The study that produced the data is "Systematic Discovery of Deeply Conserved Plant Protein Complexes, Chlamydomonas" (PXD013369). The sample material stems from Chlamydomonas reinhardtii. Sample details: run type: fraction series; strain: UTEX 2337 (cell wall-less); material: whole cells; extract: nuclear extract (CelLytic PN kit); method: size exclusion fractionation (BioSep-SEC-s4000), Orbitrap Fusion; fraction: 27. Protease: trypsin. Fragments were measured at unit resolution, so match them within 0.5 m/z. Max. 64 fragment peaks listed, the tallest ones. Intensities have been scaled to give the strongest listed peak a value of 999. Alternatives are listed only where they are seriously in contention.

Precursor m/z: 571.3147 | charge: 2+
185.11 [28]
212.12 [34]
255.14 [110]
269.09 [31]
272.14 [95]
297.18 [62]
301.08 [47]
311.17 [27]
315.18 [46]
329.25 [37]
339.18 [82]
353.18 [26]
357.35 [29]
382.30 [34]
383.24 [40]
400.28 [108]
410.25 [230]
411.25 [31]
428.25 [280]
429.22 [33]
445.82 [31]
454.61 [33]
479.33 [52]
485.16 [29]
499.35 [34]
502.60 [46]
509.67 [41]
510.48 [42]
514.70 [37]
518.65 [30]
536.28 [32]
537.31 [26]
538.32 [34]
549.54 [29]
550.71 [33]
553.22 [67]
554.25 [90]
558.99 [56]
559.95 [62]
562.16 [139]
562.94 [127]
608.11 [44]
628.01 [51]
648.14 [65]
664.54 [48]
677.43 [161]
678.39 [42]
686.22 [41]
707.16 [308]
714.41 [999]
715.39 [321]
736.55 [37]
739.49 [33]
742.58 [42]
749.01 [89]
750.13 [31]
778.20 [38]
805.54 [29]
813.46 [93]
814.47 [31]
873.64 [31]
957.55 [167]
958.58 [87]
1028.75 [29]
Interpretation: IAGSVPDEVVR
Conf.: confident
Modified residues: none
Monoisotopic mass: 1140.6139 Da
Share of listed intensity explained: 49%
Source protein: PWI domain-containing protein (CHLRE_08g375084v5, A0A2K3DHN1)
Species: Chlamydomonas reinhardtii
Neutral mass: 1140.615 Da
Order not shown by the fragments: I1-A2, G3-S4, P6-R11
Annotated peaks:
185.11 [28] b2
212.12 [34] unassigned
255.14 [110] unassigned
269.09 [31] unassigned
272.14 [95] unassigned
297.18 [62] unassigned
301.08 [47] unassigned
311.17 [27] b4-H2O
315.18 [46] unassigned
329.25 [37] b4
339.18 [82] unassigned
353.18 [26] unassigned
357.35 [29] unassigned
382.30 [34] unassigned
383.24 [40] unassigned
400.28 [108] a5
410.25 [230] b5-H2O
411.25 [31] b5-H2O M+1
428.25 [280] b5
429.22 [33] b5 M+1
445.82 [31] unassigned
454.61 [33] unassigned
479.33 [52] unassigned
485.16 [29] unassigned
499.35 [34] unassigned
502.60 [46] unassigned
509.67 [41] unassigned
510.48 [42] unassigned
514.70 [37] unassigned
518.65 [30] unassigned
536.28 [32] unassigned
537.31 [26] unassigned
538.32 [34] unassigned
549.54 [29] unassigned
550.71 [33] unassigned
553.22 [67] unassigned
554.25 [90] unassigned
558.99 [56] unassigned
559.95 [62] unassigned
562.16 [139] p-H2O++
562.94 [127] unassigned
608.11 [44] unassigned
628.01 [51] unassigned
648.14 [65] unassigned
664.54 [48] unassigned
677.43 [161] unassigned
678.39 [42] unassigned
686.22 [41] unassigned
707.16 [308] unassigned
714.41 [999] y6
715.39 [321] y6 M+1
736.55 [37] unassigned
739.49 [33] unassigned
742.58 [42] unassigned
749.01 [89] unassigned
750.13 [31] unassigned
778.20 [38] unassigned
805.54 [29] unassigned
813.46 [93] y7
814.47 [31] y7 M+1
873.64 [31] unassigned
957.55 [167] y9
958.58 [87] y9 M+1
1028.75 [29] unassigned